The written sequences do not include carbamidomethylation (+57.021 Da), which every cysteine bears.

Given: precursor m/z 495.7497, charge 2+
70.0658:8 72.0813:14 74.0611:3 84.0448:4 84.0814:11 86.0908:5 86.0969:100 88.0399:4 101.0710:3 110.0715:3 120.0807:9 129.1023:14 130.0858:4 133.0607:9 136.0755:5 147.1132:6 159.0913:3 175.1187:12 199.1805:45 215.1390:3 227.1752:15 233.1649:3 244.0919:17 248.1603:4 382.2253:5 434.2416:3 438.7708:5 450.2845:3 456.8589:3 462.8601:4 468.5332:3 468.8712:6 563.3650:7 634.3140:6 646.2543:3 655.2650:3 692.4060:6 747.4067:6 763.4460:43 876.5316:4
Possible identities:
#1 DQIAEWTK	99%
PTMs: none
Formula: C44H67N11O15
Share of listed intensity explained: 45%
Backbone bonds with an ion: 5 of 7
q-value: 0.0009
Protein: Glycine betaine ABC transporter glycine betaine-binding lipoprotein (BATR1942_20145, A0ABM5M467)
Location: 175-182
Residues the ladder does not order: D1-Q2, A4-E5
Matched peaks: 74.0611: imm(T) | 84.0448: imm(E-H2O) | 84.0814: imm(K-NH3) | 86.0969: imm(L/I) | 88.0399: a1 | 101.0710: imm(Q) | 129.1023: y1-H2O | 130.0858: y1-NH3 | 147.1132: y1 | 159.0913: imm(W) | 244.0919: b2 | 248.1603: y2 | 434.2416: y3 | 634.3140: y5 | 747.4067: y6
Likely also present: IIAEIFKR [z=2] - 175.1187: y1 | 227.1752: b2 | 450.2845: y3 | 563.3650: y4 | 692.4060: y5 | 763.4460: y6 | 876.5316: y7

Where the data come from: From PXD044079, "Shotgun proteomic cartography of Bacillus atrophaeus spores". Taxonomy: Bacillus atrophaeus ATCC 9372. Sample conditions: strain: ATCC 9372; material: spores; extract: SDS-PAGE single band, trypsin digest. The proteins were cleaved with trypsin. The instrument in this experiment was Q Exactive HF.